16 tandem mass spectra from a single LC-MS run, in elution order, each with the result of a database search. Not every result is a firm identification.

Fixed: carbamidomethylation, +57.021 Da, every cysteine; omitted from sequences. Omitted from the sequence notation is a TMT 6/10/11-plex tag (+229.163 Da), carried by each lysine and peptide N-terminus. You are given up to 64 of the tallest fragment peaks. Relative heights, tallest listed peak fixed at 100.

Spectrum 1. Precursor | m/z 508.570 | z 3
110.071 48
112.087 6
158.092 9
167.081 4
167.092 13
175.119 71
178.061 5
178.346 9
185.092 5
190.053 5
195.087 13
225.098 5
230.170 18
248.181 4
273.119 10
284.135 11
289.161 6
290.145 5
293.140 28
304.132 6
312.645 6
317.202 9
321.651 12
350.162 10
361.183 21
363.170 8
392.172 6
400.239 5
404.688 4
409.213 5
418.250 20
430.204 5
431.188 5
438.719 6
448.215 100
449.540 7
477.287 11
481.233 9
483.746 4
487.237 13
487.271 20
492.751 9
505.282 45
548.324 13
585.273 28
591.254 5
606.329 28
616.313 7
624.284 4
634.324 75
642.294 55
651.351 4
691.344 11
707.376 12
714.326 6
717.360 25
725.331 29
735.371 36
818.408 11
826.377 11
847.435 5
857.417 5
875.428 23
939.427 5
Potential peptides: {"STSETM(+15.99)GHSADR": 0.99}
Calculated monoisotopic mass: 1522.6885 Da
Bond coverage: 11 of 11
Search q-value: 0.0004
Cleavage: one end was not made by the enzyme
Stretches of unproven order: none
Labelled peaks: imm H 110.071; imm R-17 112.087; y1-17 158.092; internal GH-28 167.092; y1 175.119; internal GH 195.087; internal HS 225.098; tag ion 230.170; y2-17 273.119; y5-18^2 284.135; y2 290.145; y5^2 293.140; y6-18^2 312.645; b1 317.202; y6^2 321.651; y3 361.183; b2-18 400.239; b2 418.250; y4-18 430.204; y4-17 431.188; y4 448.215; a3 477.287; parent-64^3 487.237; b3-18 487.271; b3 505.282; y5 585.273; a4 606.329; b4-18 616.313; y6-18 624.284; b4 634.324; y6 642.294; a5 707.376; b5-18 717.360; y7-64 725.331; b5 735.371; b6-64 818.408; y8-64 826.377; b7-64 875.428; b7 939.427

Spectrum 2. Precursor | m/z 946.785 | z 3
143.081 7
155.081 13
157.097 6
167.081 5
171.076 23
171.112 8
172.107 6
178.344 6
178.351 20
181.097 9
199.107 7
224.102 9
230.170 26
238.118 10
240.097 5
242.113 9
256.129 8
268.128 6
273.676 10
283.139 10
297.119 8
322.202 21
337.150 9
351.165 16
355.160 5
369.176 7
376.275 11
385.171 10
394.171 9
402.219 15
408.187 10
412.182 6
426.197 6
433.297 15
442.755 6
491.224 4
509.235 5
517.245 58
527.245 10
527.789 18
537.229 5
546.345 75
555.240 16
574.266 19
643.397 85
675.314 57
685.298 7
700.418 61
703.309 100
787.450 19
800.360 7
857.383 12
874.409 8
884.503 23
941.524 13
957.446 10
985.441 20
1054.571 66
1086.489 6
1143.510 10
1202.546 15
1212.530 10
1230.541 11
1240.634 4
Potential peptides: {"GDDGEPGQTGSP(+15.99)GPTGEP(+15.99)GPSGPP(+15.99)GK": 0.65}
Labelled peaks: internal P(+15.99)G-28 143.081; internal PG 155.081; internal P(+15.99)G 171.076; internal PT-28 171.112; internal PT-18 181.097; internal PT 199.107; internal GPS-18 224.102; tag ion 230.170; internal GPT-18 238.118; internal GPS 242.113; internal GPT 256.129; internal P(+15.99)GP 268.128; y3^2 273.676; internal PGQ 283.139; y4^2 322.202; internal SP(+15.99)GP 355.160; internal P(+15.99)GPT 369.176; y1 376.275; internal PTGE 385.171; b2 402.219; internal EPGQ 412.182; internal P(+15.99)GPTG 426.197; y2 433.297; y7^2 442.755; internal P(+15.99)GPSGP 509.235; b3 517.245; y9^2 527.789; y3 546.345; internal P(+15.99)GPTGE 555.240; b4 574.266; y4 643.397; a5 675.314; b5-18 685.298; y5 700.418; b5 703.309; y6 787.450; b6 800.360; b7 857.383; y7 884.503; y8 941.524; a8 957.446; b8 985.441; y9 1054.571; b9 1086.489; b10 1143.510; a11 1202.546; b11-18 1212.530; b11 1230.541; y11 1240.634

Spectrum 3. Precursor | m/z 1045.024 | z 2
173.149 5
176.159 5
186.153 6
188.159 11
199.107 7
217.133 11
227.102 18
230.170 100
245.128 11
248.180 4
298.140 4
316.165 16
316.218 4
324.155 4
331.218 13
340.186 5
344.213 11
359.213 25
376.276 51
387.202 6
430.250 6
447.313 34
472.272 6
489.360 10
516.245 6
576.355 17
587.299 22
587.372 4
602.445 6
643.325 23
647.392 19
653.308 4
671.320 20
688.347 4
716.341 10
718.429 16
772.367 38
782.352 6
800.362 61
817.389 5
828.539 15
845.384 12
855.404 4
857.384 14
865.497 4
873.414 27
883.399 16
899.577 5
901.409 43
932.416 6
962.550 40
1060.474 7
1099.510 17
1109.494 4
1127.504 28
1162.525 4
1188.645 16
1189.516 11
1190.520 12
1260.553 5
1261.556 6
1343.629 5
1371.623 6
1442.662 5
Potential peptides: {"EAD(-18.01)GSETPEPFAAEAK": 0.70, "EADGS(-18.01)ETPEPFAAEAK": 0.15}
Positional isomers that this scan does not fully resolve.
Labelled peaks (best match): internal TP 199.107; internal PF-28 217.133; internal PE 227.102; tag ion 230.170; internal PF 245.128; internal PFA 316.165; internal PEP 324.155; a1 331.218; b1 359.213; y1 376.276; internal PFAA 387.202; b2 430.250; y2 447.313; internal PFAAE 516.245; y3 576.355; a5 643.325; y4 647.392; b5-18 653.308; b5 671.320; y5 718.429; a6 772.367; b6-18 782.352; b6 800.362; y6 865.497; a7 873.414; b7-18 883.399; b7 901.409; y7 962.550; a9 1099.510; b9-18 1109.494; b9 1127.504; y9 1188.645; a11 1343.629; b11 1371.623; b12 1442.662

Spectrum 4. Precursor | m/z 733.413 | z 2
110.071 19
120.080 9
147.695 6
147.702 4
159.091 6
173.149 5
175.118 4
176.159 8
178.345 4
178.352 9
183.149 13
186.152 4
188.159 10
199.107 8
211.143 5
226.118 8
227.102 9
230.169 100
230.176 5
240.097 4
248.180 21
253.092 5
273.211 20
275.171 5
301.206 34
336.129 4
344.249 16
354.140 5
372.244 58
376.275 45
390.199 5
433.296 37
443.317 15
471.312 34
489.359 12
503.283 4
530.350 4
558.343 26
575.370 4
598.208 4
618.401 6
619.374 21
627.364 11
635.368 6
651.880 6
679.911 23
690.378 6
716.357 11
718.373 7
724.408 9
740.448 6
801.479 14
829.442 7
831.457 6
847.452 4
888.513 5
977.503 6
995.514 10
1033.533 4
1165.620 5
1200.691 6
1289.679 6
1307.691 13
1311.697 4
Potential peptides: {"AAVSCLW(+15.99)GK": 0.70}
Labelled peaks: imm W 159.091; tag ion 230.169; a1 273.211; b1 301.206; a2 344.249; b2 372.244; y1 376.275; y2 433.296; a3 443.317; b3 471.312; a4 530.350; b4 558.343; y3 635.368; a5 690.378; b5 718.373; parent-18^2 724.408; b6 831.457; y6-18 977.503; y6 995.514; b7 1033.533; y8 1165.620

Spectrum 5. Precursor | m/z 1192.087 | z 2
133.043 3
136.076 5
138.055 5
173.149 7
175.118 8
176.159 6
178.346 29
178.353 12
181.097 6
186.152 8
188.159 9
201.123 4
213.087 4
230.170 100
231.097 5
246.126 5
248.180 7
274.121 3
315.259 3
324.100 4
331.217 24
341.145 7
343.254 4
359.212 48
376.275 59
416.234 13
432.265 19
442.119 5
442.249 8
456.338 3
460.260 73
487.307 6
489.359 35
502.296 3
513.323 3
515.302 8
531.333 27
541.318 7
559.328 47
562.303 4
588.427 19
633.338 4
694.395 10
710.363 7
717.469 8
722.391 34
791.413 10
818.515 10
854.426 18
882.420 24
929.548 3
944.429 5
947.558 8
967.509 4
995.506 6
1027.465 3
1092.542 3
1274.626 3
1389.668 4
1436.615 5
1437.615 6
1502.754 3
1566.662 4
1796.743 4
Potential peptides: {"ETVYCLND(-18.01)DDETEVLK": 0.30, "ETVYCLNDD(-18.01)DETEVLK": 0.30, "ETVYCLNDDD(-18.01)ETEVLK": 0.30}
Positional isomers that this scan does not fully resolve.
Labelled peaks (best match): imm C(cam) 133.043; imm Y 136.076; internal TV 201.123; internal ET-18 213.087; tag ion 230.170; internal ET 231.097; internal CL-28 246.126; internal CL 274.121; internal YC 324.100; a1 331.217; b1 359.212; y1 376.275; a2 432.265; internal ND(-18.01)DD 442.119; b2-18 442.249; b2 460.260; y2 489.359; a3 531.333; b3-18 541.318; b3 559.328; y3 588.427; a4 694.395; y4 717.469; b4 722.391; y5 818.515; a5 854.426; b5 882.420; y6-18 929.548; y6 947.558; a6 967.509; b6 995.506; y9 1274.626; b10 1436.615; b10 iso1 1437.615

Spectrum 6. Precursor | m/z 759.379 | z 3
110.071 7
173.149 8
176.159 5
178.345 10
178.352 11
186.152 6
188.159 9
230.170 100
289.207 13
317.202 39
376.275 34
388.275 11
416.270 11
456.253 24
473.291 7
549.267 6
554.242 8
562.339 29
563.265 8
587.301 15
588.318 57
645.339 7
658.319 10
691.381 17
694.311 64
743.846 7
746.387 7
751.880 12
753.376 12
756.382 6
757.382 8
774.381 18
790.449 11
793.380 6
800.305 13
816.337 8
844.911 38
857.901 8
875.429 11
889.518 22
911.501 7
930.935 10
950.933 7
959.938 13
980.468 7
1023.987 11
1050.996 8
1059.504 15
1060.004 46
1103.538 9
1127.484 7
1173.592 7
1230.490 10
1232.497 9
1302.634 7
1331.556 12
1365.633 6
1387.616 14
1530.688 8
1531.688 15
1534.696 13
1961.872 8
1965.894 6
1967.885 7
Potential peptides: unidentified

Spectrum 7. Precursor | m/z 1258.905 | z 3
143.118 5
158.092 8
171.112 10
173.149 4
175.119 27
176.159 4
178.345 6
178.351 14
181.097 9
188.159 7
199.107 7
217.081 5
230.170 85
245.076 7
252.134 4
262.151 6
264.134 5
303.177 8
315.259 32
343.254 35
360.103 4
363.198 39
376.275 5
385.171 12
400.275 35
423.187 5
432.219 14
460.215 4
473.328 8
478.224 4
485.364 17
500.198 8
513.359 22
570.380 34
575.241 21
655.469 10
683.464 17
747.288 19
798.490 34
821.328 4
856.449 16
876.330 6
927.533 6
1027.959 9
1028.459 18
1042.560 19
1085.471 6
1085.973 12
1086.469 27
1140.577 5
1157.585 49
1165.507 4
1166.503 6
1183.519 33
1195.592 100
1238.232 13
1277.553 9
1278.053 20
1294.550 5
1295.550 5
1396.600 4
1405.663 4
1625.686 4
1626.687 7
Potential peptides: {"LGLGIDEDDPTADDTSAAVTEEM(+15.99)PPLEGDD(-18.01)DTSR": 0.70, "LGLGIDEDDP(+15.99)TADDTSAAVTEEMPPLEGDD(-18.01)DTSR": 0.10, "LGLGIDEDDPTADDTSAAVTEEM(+15.99)PPLEGDDD(-18.01)TSR": 0.05}
Positional isomers that this scan does not fully resolve.
Labelled peaks (best match): internal GL-28 143.118; y1-17 158.092; internal GL 171.112; y1 175.119; internal PT-18 181.097; internal PT 199.107; internal DT 217.081; tag ion 230.170; internal DE 245.076; y2 262.151; a1 315.259; b1 343.254; internal DED 360.103; y3 363.198; internal DPTA 385.171; b2 400.275; y4-18 460.215; y4 478.224; a3 485.364; internal PTADD 500.198; b3 513.359; b4 570.380; y5 575.241; a5 655.469; b5 683.464; y7 747.288; b6 798.490; y8 876.330; b7 927.533; b8 1042.560; y10 1086.469; b9 1157.585; y11-18 1165.507; y11-17 1166.503; y11 1183.519; y15-64 1625.686; y15-64 iso1 1626.687

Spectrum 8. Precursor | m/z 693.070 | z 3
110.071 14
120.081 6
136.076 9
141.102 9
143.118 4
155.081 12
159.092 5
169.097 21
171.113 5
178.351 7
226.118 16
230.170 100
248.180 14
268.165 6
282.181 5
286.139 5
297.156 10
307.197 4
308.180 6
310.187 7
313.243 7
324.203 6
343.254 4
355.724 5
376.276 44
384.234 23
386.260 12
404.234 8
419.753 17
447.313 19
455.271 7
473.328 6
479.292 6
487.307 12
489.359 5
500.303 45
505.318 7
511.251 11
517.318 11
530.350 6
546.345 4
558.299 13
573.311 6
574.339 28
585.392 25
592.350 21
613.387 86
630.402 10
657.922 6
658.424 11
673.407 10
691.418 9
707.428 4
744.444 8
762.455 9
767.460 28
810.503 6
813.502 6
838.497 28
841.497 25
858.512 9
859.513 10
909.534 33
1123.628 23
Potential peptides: not identified

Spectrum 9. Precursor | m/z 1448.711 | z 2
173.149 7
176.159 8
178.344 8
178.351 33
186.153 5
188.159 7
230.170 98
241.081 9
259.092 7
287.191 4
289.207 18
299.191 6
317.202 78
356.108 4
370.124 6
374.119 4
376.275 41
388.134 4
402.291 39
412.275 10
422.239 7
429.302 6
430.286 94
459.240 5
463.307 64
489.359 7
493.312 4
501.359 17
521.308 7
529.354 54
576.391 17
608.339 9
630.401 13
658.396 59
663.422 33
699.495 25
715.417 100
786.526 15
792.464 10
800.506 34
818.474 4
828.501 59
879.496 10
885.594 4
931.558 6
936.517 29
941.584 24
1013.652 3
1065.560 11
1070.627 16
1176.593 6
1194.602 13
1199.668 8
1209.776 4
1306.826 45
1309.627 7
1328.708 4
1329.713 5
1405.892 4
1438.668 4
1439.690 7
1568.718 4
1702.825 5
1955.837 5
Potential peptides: {"SIVEGIIEEEEEDEEGSESISK with an M+1 precursor": 0.99}
Calculated monoisotopic mass: 2894.4174 Da
Bond coverage: 21 of 21
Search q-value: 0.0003
Stretches of unproven order: none
Labelled peaks: tag ion 230.170; internal EE-18 241.081; internal EE 259.092; a1 289.207; b1 317.202; internal EED-18 356.108; internal EEE-18 370.124; internal EED 374.119; y1 376.275; internal EEE 388.134; a2 402.291; b2-18 412.275; b2 430.286; y2 463.307; a3 501.359; b3 529.354; y3 576.391; a4 630.401; b4 658.396; y4 663.422; b5 715.417; y5 792.464; a6 800.506; b6 828.501; y6 879.496; y7 936.517; b7 941.584; y8 1065.560; b8 1070.627; y9-18 1176.593; y9 1194.602; b9 1199.668; y10 1309.627; b10 1328.708; b10 iso1 1329.713; y11 1438.668; parent-17^2 1439.690

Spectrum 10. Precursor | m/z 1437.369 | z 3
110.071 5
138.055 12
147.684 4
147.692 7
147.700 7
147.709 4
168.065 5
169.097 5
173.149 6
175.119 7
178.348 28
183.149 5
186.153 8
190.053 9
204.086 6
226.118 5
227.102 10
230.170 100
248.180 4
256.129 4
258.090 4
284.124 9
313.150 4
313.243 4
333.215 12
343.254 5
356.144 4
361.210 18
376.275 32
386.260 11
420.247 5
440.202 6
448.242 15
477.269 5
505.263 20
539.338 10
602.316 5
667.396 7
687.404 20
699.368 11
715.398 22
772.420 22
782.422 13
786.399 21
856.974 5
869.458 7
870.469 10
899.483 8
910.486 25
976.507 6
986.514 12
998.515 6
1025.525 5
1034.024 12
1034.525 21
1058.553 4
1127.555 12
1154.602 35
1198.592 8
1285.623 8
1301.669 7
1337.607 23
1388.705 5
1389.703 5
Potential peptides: {"MSGPLGPEEASPKPDDPCPEGWQSFPASLSCYK with an M+1 precursor": 0.98}
Calculated monoisotopic mass: 4308.0786 Da
Bond coverage: 22 of 32
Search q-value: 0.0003
Stretches of unproven order: P7-E8, P12-K13, P14-D15, P17-Q23, P26-A27
Labelled peaks: internal PA 169.097; internal PE 227.102; tag ion 230.170; internal ASP 256.129; internal PC 258.090; internal GPE 284.124; a1 333.215; internal PEE 356.144; b1 361.210; y1 376.275; a2 420.247; b2 448.242; a3 477.269; b3 505.263; y2 539.338; b4 602.316; internal PKPD 667.396; a5 687.404; y3 699.368; b5 715.398; b6 772.420; internal PKPDD 782.422; y4 786.399; b13^2 870.469; y5 899.483; b14-17^2 910.486; b15^2 976.507; y6 986.514; b8 998.515; b16^2 1034.024; b16^2 iso1 1034.525; b9 1127.555; y8 1154.602; b10 1198.592; b11 1285.623; y9 1301.669; y10 1388.705; y10 iso1 1389.703

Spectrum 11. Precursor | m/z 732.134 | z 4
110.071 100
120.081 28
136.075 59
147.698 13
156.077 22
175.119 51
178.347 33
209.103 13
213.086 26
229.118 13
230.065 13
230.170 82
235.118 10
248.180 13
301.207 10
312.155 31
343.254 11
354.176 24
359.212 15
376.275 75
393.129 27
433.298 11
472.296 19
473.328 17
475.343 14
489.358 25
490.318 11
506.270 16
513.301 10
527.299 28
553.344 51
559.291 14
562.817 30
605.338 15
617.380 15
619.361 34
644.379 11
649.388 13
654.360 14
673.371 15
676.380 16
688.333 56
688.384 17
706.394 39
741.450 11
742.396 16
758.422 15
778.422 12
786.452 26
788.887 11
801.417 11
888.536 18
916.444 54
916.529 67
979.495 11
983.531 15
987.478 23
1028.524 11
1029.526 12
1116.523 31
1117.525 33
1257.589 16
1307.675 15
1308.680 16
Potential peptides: {"ELFSPLHALNFGIGGDGTQHVLW(+31.99)R": 0.90}
Calculated monoisotopic mass: 2924.5136 Da
Bond coverage: 15 of 23
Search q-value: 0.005
Stretches of unproven order: P5-L6, L9-N10, F11-G12, G14-D16, G17-Q19, L22-W23
Labelled peaks: imm H 110.071; imm F 120.081; y1 175.119; tag ion 230.170; b1 359.212; b2 472.296; y3 506.270; b7^2 527.299; b8^2 562.817; y4 605.338; b3 619.361; b10^2 676.380; b4-18 688.384; b4 706.394; y5 742.396; b12^2 778.422; a6 888.536; b6 916.529; y8 1028.524; y8 iso1 1029.526; y11 1257.589

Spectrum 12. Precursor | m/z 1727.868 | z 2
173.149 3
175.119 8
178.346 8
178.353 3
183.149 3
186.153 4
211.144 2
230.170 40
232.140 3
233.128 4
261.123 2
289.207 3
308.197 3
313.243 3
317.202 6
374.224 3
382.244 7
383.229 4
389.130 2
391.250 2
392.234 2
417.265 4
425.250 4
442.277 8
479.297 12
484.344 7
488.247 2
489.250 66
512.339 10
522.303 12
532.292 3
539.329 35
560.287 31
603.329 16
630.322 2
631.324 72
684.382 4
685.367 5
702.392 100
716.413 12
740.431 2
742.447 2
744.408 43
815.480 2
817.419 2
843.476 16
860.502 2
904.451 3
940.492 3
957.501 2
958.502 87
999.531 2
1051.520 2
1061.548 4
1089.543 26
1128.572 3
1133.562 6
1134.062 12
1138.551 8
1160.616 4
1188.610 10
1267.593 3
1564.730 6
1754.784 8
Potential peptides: {"SGDAAIVDMVPGKPMCVESFSDYPPLGR with an M+1 precursor": 0.99}
Calculated monoisotopic mass: 3452.7184 Da
Bond coverage: 21 of 27
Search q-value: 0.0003
Stretches of unproven order: P11-K13, P14-V17, P25-L26
Labelled peaks: y1 175.119; internal PL-28 183.149; internal PL 211.144; tag ion 230.170; y2 232.140; internal YP-28 233.128; internal YP 261.123; a1 289.207; internal PPL 308.197; b1 317.202; b2 374.224; internal PMC 389.130; y4-17 425.250; y4 442.277; b3 489.250; internal PGK 512.339; y5-17 522.303; a4 532.292; y5 539.329; b4 560.287; a5 603.329; b5 631.324; y6-17 685.367; y6 702.392; a6 716.413; internal PGKPM 740.431; b6 744.408; a7 815.480; y7 817.419; b7 843.476; y8 904.451; b8-18 940.492; b8 958.502; y9 1051.520; a9 1061.548; b9 1089.543; y18^2 1133.562; y18^2 iso1 1134.062; y10 1138.551; a10 1160.616; b10 1188.610; y11 1267.593; y15 1754.784

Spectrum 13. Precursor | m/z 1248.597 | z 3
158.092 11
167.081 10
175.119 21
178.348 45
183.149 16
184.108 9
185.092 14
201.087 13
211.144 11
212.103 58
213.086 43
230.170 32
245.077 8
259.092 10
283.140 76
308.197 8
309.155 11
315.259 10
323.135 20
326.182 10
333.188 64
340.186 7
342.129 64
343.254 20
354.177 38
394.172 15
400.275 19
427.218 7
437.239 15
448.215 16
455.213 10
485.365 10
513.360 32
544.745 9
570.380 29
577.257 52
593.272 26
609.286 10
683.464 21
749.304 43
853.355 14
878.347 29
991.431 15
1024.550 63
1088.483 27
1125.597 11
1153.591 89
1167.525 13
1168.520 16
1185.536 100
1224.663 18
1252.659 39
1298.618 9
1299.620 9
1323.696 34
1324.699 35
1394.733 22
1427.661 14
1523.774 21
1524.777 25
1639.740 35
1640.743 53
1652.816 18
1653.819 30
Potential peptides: {"LGLGIDED(-18.01)EVAAEEPNAAVPDEIPPLEGDEDASR": 0.45, "LGLGID(-18.01)EDEVAAEEPNAAVPDEIPPLEGDEDASR": 0.45}
Positional isomers that this scan does not fully resolve.
Labelled peaks (best match): y1-17 158.092; y1 175.119; internal IP-28 183.149; internal PN-28 184.108; internal PD-28 185.092; internal AE 201.087; internal IP 211.144; internal PN 212.103; internal PD 213.086; tag ion 230.170; internal DE 245.077; internal EE 259.092; internal PNA 283.140; internal IPP 308.197; a1 315.259; y3 333.188; internal EIP 340.186; internal PDE 342.129; b1 343.254; internal PNAA 354.177; b2 400.275; internal EIPP 437.239; y4 448.215; internal PDEI 455.213; a3 485.365; b3 513.360; y10^2 544.745; b4 570.380; y5 577.257; y11^2 593.272; internal PPLEGD 609.286; b5 683.464; y7 749.304; y8 878.347; y9 991.431; b8 1024.550; y10 1088.483; a9 1125.597; b9 1153.591; y11-18 1167.525; y11-17 1168.520; y11 1185.536; a10 1224.663; b10 1252.659; y12 1298.618; y12 iso1 1299.620; b11 1323.696; b11 iso1 1324.699; b12 1394.733; y13 1427.661; b13 1523.774; b13 iso1 1524.777; y15 1639.740; y15 iso1 1640.743; b14 1652.816; b14 iso1 1653.819

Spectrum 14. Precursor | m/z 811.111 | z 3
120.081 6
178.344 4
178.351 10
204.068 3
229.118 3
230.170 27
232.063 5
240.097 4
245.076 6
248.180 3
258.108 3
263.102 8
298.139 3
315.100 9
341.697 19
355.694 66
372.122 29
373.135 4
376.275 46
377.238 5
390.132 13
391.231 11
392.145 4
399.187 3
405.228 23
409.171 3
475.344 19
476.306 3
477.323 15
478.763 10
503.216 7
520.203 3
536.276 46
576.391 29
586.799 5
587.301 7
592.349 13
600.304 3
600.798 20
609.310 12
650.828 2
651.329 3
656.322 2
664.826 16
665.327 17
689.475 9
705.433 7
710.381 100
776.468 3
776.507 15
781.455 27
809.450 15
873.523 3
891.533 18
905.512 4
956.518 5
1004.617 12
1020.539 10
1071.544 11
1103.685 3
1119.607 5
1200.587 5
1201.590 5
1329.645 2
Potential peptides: {"FVD(-18.01)HVFDEQVIDSLTVK": 0.90}
Calculated monoisotopic mass: 2430.3201 Da
Bond coverage: 15 of 16
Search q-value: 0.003
Stretches of unproven order: D3-H4
Labelled peaks: imm F 120.081; internal ID 229.118; tag ion 230.170; internal EQ-18 240.097; internal DE 245.076; internal EQ 258.108; internal FD 263.102; b4^2 355.694; internal DEQ 373.135; y1 376.275; b1 377.238; internal FDE 392.145; b5^2 405.228; y2 475.344; b2 476.306; b6^2 478.763; internal FDEQ 520.203; b7^2 536.276; y3 576.391; b8^2 600.798; b9^2 664.826; b9^2 iso1 665.327; y4 689.475; b4 710.381; y5 776.507; a5 781.455; b5 809.450; y6-18 873.523; y6 891.533; b6 956.518; y7 1004.617; b7 1071.544; y8 1103.685; b8 1200.587; b8 iso1 1201.590

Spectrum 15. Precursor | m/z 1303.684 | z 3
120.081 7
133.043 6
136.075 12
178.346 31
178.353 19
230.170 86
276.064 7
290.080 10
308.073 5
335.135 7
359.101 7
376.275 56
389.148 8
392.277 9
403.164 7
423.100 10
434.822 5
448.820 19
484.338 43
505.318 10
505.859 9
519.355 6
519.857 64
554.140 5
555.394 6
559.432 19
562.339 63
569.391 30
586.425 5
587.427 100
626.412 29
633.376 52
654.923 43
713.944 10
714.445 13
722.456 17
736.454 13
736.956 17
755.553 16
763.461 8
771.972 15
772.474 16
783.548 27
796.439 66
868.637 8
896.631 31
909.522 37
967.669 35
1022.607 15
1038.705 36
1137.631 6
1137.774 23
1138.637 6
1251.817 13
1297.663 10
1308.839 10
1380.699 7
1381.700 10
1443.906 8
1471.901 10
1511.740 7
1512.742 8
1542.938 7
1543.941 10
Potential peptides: {"KPVIAAVNGYAFGGGCELAM(+15.99)MCDIIYAGEK": 0.50, "KPVIAAVNGYAFGGGCELAMM(+15.99)CDIIYAGEK": 0.40}
Positional isomers that this scan does not fully resolve.
Labelled peaks (best match): imm F 120.081; imm C(cam) 133.043; imm Y 136.075; tag ion 230.170; internal CD 276.064; internal CE 290.080; internal NGY 335.135; y1 376.275; internal CDI 389.148; b3^2 392.277; internal CEL 403.164; b4^2 448.820; b5^2 484.338; y2 505.318; b6^2 519.857; internal M(+15.99)MCD 554.140; a1 559.432; y3 562.339; b7^2 569.391; b1 587.427; b8^2 626.412; y4 633.376; b9^2 654.923; b10^2 736.454; b10^2 iso1 736.956; a3 755.553; b11-17^2 763.461; b11^2 771.972; b11^2 iso1 772.474; b3 783.548; y5 796.439; a4 868.637; b4 896.631; y6 909.522; b5 967.669; y7 1022.607; b6 1038.705; y8 1137.631; b7 1137.774; y8 iso1 1138.637; b8 1251.817; y9 1297.663; b9 1308.839; a10 1443.906; b10 1471.901; y11-64 1511.740; y11-64 iso1 1512.742; b11 1542.938; b11 iso1 1543.941

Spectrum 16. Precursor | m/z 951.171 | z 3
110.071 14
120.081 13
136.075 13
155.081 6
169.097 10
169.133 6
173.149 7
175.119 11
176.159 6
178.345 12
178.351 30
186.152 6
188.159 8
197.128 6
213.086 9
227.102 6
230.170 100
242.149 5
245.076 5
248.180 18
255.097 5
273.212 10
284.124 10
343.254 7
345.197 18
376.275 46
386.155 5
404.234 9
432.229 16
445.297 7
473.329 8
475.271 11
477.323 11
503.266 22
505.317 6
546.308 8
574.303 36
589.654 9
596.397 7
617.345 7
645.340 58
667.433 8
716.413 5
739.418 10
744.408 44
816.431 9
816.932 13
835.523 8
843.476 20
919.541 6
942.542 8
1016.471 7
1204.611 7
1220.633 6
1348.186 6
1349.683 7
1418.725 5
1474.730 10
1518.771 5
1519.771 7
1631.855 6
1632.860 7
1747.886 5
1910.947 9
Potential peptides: not identified

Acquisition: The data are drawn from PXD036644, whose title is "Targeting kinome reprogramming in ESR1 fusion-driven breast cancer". Organisms in this study: Homo sapiens and Mus musculus. The study profiles proteome, phosphoproteome and enriched kinome of estrogen receptor-positive breast cancer patient-derived xenograft tumors, including ESR1 fusion-driven models, to find kinase reprogramming that could be targeted. Tumors were compared in multiplexed TMT experiments with deep fractionation and by targeted kinobead assays. Experimental condition: material: patient-derived xenograft tumor; clinical group: ER-positive breast cancer; fraction: 05. Peptides were generated by digestion with trypsin. Instrument and fragmentation method: LTQ Orbitrap, HCD.